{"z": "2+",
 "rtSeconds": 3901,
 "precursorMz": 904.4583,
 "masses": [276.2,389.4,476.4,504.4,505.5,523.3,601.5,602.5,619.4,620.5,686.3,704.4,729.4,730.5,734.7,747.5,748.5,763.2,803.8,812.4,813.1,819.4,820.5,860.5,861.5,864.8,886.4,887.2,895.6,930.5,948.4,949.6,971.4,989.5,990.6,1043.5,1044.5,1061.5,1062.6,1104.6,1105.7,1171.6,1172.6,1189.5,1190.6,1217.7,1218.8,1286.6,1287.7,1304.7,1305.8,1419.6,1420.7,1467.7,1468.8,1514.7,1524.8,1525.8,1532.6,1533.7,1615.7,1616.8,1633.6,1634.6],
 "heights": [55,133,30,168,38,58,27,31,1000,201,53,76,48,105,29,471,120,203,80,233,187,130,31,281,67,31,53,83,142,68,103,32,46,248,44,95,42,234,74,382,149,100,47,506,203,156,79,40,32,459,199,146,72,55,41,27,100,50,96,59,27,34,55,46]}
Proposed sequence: LAVGYSLDELQN[Deamidated]DITR
Posterior probability: 0.75
Observed mass: 1806.902 Da
Annotated peaks: 276.2 [y2]; 389.4 [y3]; 619.4 [y5]; 747.5 [y6]; 860.5 [y7]; 989.5 [y8]; 1104.6 [y9]; 1217.7 [y10]; 1304.7 [y11]; 1467.7 [y12]; 1524.8 [y13]; 763.2 [y13^2]; 812.4 [y14^2]; 704.4 [b7]; 819.4 [b8]; 948.4 [b9]; 1061.5 [b10]; 1189.5 [b11]; 1419.6 [b13]; 1532.6 [b14]; 601.5 [y5-18]; 602.5 [y5-17]; 729.4 [y6-18]; 730.5 [y6-17]; 971.4 [y8-18]; 686.3 [b7-18]; 930.5 [b9-18]; 1043.5 [b10-18]; 1171.6 [b11-18]; 1514.7 [b14-18]; 1615.7 [b15-18]; 1616.8 [b15-17]; 476.4 [a5]; 504.4 [y4 or b5]; 895.6 [prec-18^2]; 620.5 [y5 isotope]; 748.5 [y6 isotope]; 820.5 [b8 isotope]; 861.5 [y7 isotope]; 949.6 [b9 isotope]; 990.6 [y8 isotope]; 1044.5 [b10-18 isotope]; 1062.6 [b10 isotope]; 1105.7 [y9 isotope]; 1190.6 [b11 isotope]; 1218.8 [y10 isotope]; 1305.8 [y11 isotope]; 1420.7 [b13 isotope]; 1468.8 [y12 isotope]; 1525.8 [y13 isotope]; 1533.7 [b14 isotope]

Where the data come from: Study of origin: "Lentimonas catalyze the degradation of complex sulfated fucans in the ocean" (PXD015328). Sample details: organism: Lentimonas sp; material: cells; extract: soluble proteins, in-gel tryptic digest. Protein digestion was performed with trypsin. Spectra were acquired by CID fragmentation; the instrument was LTQ Orbitrap. MS2 resolution: low (0.5 m/z tolerance).